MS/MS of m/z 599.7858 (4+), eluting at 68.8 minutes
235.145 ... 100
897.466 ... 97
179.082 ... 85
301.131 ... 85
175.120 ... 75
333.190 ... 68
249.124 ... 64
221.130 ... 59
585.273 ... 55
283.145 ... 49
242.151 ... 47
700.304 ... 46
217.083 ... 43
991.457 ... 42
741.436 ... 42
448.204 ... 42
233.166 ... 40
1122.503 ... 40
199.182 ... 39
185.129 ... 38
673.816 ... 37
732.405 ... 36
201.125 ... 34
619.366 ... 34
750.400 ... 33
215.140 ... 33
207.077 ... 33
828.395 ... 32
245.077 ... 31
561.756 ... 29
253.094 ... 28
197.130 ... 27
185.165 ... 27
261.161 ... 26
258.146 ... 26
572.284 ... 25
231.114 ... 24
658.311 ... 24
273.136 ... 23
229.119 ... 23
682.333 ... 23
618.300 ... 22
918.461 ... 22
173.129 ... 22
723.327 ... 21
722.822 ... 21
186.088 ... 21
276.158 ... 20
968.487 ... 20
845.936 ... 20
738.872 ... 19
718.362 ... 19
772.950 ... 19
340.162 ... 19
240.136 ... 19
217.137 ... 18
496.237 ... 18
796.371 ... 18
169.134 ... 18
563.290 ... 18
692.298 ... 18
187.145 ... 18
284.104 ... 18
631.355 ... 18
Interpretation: YVDENAEVIQIMYKDHDTGR (99%)
Modified residues: none; Chemical formula: C103H158N28O36S; Theoretical neutral mass: 2395.1114 Da; Intensity explained: 28%; Cleavages seen: 11 of 19; Organism: Kuenenia stuttgartiensis; Measured neutral mass: 2395.114 Da; Stretches of unproven order: Y1-A6, E7-V8, H16-D17, T18-G19
Peak assignments:
175.12 y1
333.19 y3
585.27 y5
700.30 y6
828.40 y7
991.46 y8
496.24 y8^2
1122.50 y9
561.76 y9^2
618.30 y10^2
682.33 y11^2
738.87 y12^2
692.30 b6
673.82 y11-NH3^2
235.15 a2

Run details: The study covers Candidatus Kuenenia stuttgartensis and Candidatus Brocadia sapporoensis. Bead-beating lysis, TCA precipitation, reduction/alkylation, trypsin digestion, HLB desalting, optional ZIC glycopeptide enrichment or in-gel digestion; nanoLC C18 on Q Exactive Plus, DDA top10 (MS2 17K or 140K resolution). Proteins were cut into peptides with trypsin. Fragmentation technique: HCD.